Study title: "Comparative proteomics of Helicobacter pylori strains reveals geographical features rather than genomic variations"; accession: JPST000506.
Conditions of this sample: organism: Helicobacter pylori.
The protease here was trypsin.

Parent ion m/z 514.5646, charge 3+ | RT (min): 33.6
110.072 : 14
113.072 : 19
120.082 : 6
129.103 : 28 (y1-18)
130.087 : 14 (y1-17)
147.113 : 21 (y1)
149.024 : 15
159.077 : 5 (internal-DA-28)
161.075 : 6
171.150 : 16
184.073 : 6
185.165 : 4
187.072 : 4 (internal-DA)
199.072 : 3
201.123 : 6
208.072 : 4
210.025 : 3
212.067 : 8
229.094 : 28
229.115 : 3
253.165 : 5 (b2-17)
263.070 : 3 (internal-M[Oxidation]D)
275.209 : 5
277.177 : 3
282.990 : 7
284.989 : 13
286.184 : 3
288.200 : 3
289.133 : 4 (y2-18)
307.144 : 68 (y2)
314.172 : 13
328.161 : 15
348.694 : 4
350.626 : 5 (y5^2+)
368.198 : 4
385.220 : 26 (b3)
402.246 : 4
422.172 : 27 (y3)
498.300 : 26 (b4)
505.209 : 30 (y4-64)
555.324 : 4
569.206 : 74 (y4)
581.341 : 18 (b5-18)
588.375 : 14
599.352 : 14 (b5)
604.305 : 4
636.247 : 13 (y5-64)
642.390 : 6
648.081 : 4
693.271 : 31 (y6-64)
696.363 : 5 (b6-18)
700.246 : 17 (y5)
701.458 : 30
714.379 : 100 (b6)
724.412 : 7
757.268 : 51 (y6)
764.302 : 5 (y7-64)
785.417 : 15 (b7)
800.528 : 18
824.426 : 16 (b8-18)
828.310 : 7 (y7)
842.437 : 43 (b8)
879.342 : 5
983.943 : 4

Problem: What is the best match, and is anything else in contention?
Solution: LRDLTDAGMM[Oxidation]DC[Carbamidomethyl]K
Certainty: 95%
Alternative assignments: n/a

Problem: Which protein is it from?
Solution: Elongation factor Ts (tsf, P55975, Helicobacter pylori), residues 12 to 24.

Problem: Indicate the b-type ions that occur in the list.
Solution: b3, b4, b5, b6, b7 and b8.

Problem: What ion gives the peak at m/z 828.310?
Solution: The ion y7 accounts for m/z 828.310: the last 7 residues (AGMMDCK), charge 1+.

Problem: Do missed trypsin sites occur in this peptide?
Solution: 1 left uncut: after R2.